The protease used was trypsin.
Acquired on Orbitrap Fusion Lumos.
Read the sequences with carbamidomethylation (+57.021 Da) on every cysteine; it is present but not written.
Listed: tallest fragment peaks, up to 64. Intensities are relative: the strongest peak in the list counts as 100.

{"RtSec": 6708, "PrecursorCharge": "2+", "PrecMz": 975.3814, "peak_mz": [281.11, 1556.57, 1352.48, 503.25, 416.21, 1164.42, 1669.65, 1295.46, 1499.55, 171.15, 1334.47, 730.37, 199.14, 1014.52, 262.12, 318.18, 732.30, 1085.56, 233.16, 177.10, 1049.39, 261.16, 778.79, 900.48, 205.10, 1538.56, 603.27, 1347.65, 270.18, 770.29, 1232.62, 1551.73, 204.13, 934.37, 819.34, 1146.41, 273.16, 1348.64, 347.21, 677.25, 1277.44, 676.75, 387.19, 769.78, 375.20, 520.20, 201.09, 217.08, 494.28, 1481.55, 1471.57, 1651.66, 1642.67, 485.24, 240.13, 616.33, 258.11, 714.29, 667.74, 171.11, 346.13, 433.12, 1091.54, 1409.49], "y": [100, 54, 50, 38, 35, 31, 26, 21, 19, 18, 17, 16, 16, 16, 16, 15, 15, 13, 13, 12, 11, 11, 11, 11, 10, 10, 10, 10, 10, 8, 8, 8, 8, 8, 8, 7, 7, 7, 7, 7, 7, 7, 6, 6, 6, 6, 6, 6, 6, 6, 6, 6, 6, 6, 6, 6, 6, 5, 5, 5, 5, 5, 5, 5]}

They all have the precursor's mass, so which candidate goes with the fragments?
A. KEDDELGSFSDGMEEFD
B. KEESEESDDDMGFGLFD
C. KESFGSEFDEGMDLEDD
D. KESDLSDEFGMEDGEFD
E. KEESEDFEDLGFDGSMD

KEESEESDDDMGFGLFD, listed as B. For the b and y ions, the match counts are 2 for A, 15 for B, 0 for C, 2 for D and 2 for E.

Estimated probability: 0.99
Ions assigned: [(281.11, "y2"), (387.19, "b3"), (603.27, "b5"), (732.30, "b6"), (819.34, "b7"), (934.37, "b8"), (1049.39, "b9"), (1164.42, "b10"), (1295.46, "b11"), (1352.48, "b12"), (676.75, "b12++"), (1499.55, "b13"), (1556.57, "b14"), (778.79, "b14++"), (1669.65, "b15"), (240.13, "b2-H2O"), (714.29, "b6-H2O"), (1146.41, "b10-H2O"), (1277.44, "b11-H2O"), (1334.47, "b12-H2O"), (667.74, "b12-H2O++"), (1481.55, "b13-H2O"), (1538.56, "b14-H2O"), (769.78, "b14-H2O++"), (1651.66, "b15-H2O"), (171.11, "internal-GL"), (177.10, "internal-GF-CO"), (205.10, "internal-GF"), (217.08, "internal-ES"), (233.16, "internal-LF-CO"), (261.16, "internal-LF"), (262.12, "internal-GFG"), (318.18, "internal-FGL"), (346.13, "internal-EES"), (375.20, "internal-GFGL"), (433.12, "internal-SDDD"), (677.25, "b12++ isotope"), (770.29, "b14-H2O++ isotope")]
Probably co-isolated: VVAEGFDFANGINISPDGK (2+, m/z 975.48): b2 199.14, y2 204.13, b3 270.18, y4 416.21, y5 503.25, y6 616.33, y7 730.37, y9 900.48, y10 1014.52, y11 1085.56, y12 1232.62, y13 1347.65